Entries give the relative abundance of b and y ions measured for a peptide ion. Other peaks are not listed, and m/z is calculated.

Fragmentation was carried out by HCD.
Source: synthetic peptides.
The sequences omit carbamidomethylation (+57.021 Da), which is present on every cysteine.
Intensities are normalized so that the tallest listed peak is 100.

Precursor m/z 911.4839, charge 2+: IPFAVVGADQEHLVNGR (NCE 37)
| 175.119 | 35 | = y1;
| 211.144 | 75 | = b2;
| 232.140 | 19 | = y2;
| 346.183 | 44 | = y3;
| 358.213 | 40 | = b3;
| 429.250 | 81 | = b4;
| 445.252 | 37 | = y4;
| 528.318 | 25 | = b5;
| 558.336 | 29 | = y5;
| 598.294 | 12 | = y11++;
| 627.386 | 10 | = b6;
| 695.395 | 63 | = y6;
| 824.437 | 19 | = y7;
| 952.496 | 63 | = y8;
| 1067.523 | 19 | = y9;
| 1138.560 | 21 | = y10;
| 1195.581 | 100 | = y11;
| 1294.650 | 67 | = y12;
| 1377.716 | 10 | = b13;
| 1393.718 | 15 | = y13;
| 1464.755 | 8 | = y14;
| 1611.824 | 8 | = y15

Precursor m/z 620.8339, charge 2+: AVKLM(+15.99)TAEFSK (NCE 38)
| 147.113 | 64 | = y1;
| 171.113 | 31 | = b2;
| 234.145 | 100 | = y2;
| 280.167 | 3 | = b5++;
| 299.208 | 10 | = b3;
| 330.691 | 2 | = b6++;
| 366.210 | 1 | = b7++;
| 381.213 | 80 | = y3;
| 412.292 | 44 | = b4;
| 415.192 | 8 | = y7++;
| 430.731 | 2 | = b8++;
| 510.256 | 32 | = y4;
| 535.781 | 58 | = y9++;
| 559.327 | 6 | = b5;
| 581.293 | 31 | = y5;
| 585.315 | 8 | = y10++;
| 660.375 | 3 | = b6;
| 682.341 | 45 | = y6;
| 731.412 | 3 | = b7;
| 829.376 | 34 | = y7;
| 860.455 | 18 | = b8;
| 942.460 | 33 | = y8;
| 1070.555 | 13 | = y9

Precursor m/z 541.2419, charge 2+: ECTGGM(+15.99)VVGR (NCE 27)
| 175.119 | 8 | = y1;
| 232.140 | 100 | = y2;
| 290.081 | 20 | = b2;
| 331.209 | 29 | = y3;
| 391.128 | 19 | = b3;
| 396.705 | 24 | = y8++;
| 430.277 | 20 | = y4;
| 476.721 | 11 | = y9++;
| 577.313 | 8 | = y5;
| 634.334 | 21 | = y6;
| 691.356 | 56 | = y7;
| 792.403 | 63 | = y8

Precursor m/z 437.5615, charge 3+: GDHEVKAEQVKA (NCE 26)
| 173.056 | 11 | = b2;
| 218.150 | 43 | = y2;
| 310.115 | 46 | = b3;
| 317.218 | 14 | = y3;
| 323.182 | 6 | = y6++;
| 333.664 | 13 | = b6++;
| 369.182 | 24 | = b7++;
| 387.229 | 21 | = y7++;
| 433.704 | 22 | = b8++;
| 436.764 | 33 | = y8++;
| 439.157 | 100 | = b4;
| 445.277 | 24 | = y4;
| 497.733 | 44 | = b9++;
| 501.285 | 21 | = y9++;
| 538.226 | 68 | = b5;
| 547.267 | 59 | = b10++;
| 569.814 | 48 | = y10++;
| 574.320 | 35 | = y5;
| 611.315 | 21 | = b11++;
| 645.357 | 56 | = y6;
| 666.321 | 13 | = b6;
| 737.358 | 10 | = b7;
| 773.452 | 8 | = y7;
| 866.400 | 10 | = b8;
| 994.459 | 25 | = b9;
| 1093.527 | 13 | = b10

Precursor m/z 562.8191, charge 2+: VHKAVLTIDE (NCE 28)
| 148.060 | 21 | = y1;
| 237.135 | 29 | = b2;
| 263.087 | 98 | = y2;
| 324.713 | 2 | = b6++;
| 365.230 | 4 | = b3;
| 375.237 | 16 | = b7++;
| 376.171 | 16 | = y3;
| 431.779 | 29 | = b8++;
| 436.267 | 11 | = b4;
| 477.219 | 13 | = y4;
| 489.293 | 100 | = b9++;
| 513.285 | 24 | = y9++;
| 535.335 | 23 | = b5;
| 590.303 | 12 | = y5;
| 648.419 | 32 | = b6;
| 760.409 | 2 | = y7;
| 862.551 | 30 | = b8;
| 888.504 | 26 | = y8;
| 977.578 | 11 | = b9;
| 1025.563 | 1 | = y9

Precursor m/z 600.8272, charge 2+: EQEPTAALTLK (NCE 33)
| 147.113 | 10 | = y1;
| 258.108 | 26 | = b2;
| 260.197 | 8 | = y2;
| 359.229 | 2 | = y7++;
| 361.245 | 19 | = y3;
| 387.151 | 6 | = b3;
| 407.755 | 53 | = y8++;
| 474.329 | 15 | = y4;
| 545.366 | 23 | = y5;
| 616.403 | 25 | = y6;
| 717.451 | 21 | = y7;
| 814.503 | 100 | = y8;
| 840.410 | 2 | = b8;
| 943.546 | 26 | = y9

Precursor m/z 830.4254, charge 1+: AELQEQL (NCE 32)
| 132.102 | 8 | = y1;
| 201.087 | 100 | = b2;
| 260.160 | 19 | = y2;
| 314.171 | 54 | = b3;
| 389.203 | 10 | = y3;
| 442.230 | 32 | = b4;
| 517.262 | 8 | = y4;
| 571.272 | 33 | = b5;
| 699.331 | 6 | = b6

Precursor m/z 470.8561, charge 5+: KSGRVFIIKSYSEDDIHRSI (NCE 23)
| 256.651 | 21 | = y4++;
| 313.193 | 100 | = y5++;
| 370.706 | 4 | = y6++;
| 375.235 | 7 | = y3;
| 451.285 | 7 | = b8++;
| 512.294 | 14 | = y4;
| 515.332 | 7 | = b9++;
| 536.257 | 21 | = y9++;
| 537.623 | 4 | = b14+++;
| 559.293 | 4 | = y14+++;
| 575.965 | 50 | = b15+++;
| 617.789 | 4 | = y10++;
| 641.339 | 7 | = y16+++;
| 661.305 | 7 | = y11++

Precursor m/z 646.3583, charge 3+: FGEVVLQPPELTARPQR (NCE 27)
| 175.119 | 2 | = y1;
| 205.097 | 10 | = b2;
| 334.140 | 27 | = b3;
| 433.208 | 19 | = b4;
| 532.277 | 11 | = b5;
| 534.301 | 3 | = y9++;
| 582.828 | 100 | = y10++;
| 645.361 | 7 | = b6;
| 646.857 | 50 | = y11++;
| 703.399 | 78 | = y12++;
| 752.933 | 62 | = y13++;
| 773.419 | 5 | = b7;
| 802.468 | 18 | = y14++;
| 866.989 | 4 | = y15++;
| 895.500 | 7 | = y16++

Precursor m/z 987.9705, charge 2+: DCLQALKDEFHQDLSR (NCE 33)
| 175.119 | 16 | = y1;
| 262.151 | 13 | = y2;
| 276.065 | 100 | = b2;
| 375.235 | 53 | = y3;
| 389.149 | 43 | = b3;
| 490.262 | 17 | = y4;
| 517.208 | 32 | = b4;
| 573.762 | 3 | = y9++;
| 588.245 | 59 | = b5;
| 618.321 | 25 | = y5;
| 637.810 | 10 | = y10++;
| 694.352 | 12 | = y11++;
| 701.329 | 11 | = b6;
| 729.870 | 15 | = y12++;
| 743.343 | 2 | = b12++;
| 755.379 | 32 | = y6;
| 793.900 | 12 | = y13++;
| 800.857 | 2 | = b13++;
| 829.424 | 2 | = b7;
| 850.442 | 17 | = y14++;
| 857.399 | 2 | = b14++;
| 902.448 | 28 | = y7;
| 930.457 | 25 | = y15++;
| 944.451 | 13 | = b8;
| 1031.490 | 40 | = y8;
| 1073.493 | 7 | = b9;
| 1146.517 | 74 | = y9;
| 1220.562 | 4 | = b10;
| 1274.612 | 66 | = y10;
| 1357.620 | 6 | = b11;
| 1387.696 | 39 | = y11;
| 1458.734 | 37 | = y12;
| 1485.679 | 4 | = b12;
| 1586.792 | 10 | = y13;
| 1600.706 | 5 | = b13;
| 1699.876 | 2 | = y14;
| 1713.790 | 1 | = b14

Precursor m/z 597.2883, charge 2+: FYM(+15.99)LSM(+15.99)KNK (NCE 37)
| 147.113 | 46 | = y1;
| 261.156 | 81 | = y2;
| 311.139 | 96 | = b2;
| 368.705 | 8 | = y6++;
| 389.251 | 58 | = y3;
| 442.222 | 31 | = y7++;
| 458.174 | 62 | = b3;
| 523.754 | 31 | = y8++;
| 536.286 | 31 | = y4;
| 623.318 | 100 | = y5;
| 736.402 | 96 | = y6;
| 883.438 | 42 | = y7;
| 1046.501 | 8 | = y8

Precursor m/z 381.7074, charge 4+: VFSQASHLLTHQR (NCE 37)
| 175.119 | 42 | = y1;
| 220.622 | 9 | = y3++;
| 247.144 | 5 | = b2;
| 271.146 | 4 | = y4++;
| 302.175 | 2 | = y7+++;
| 303.178 | 27 | = y2;
| 327.688 | 3 | = y5++;
| 384.230 | 2 | = y6++;
| 440.236 | 36 | = y3;
| 452.759 | 18 | = y7++;
| 496.275 | 9 | = y8++;
| 531.794 | 5 | = y9++;
| 541.284 | 65 | = y4;
| 639.339 | 3 | = y11++;
| 654.368 | 100 | = y5;
| 767.452 | 69 | = y6;
| 904.511 | 14 | = y7;
| 991.543 | 10 | = y8;
| 1062.580 | 7 | = y9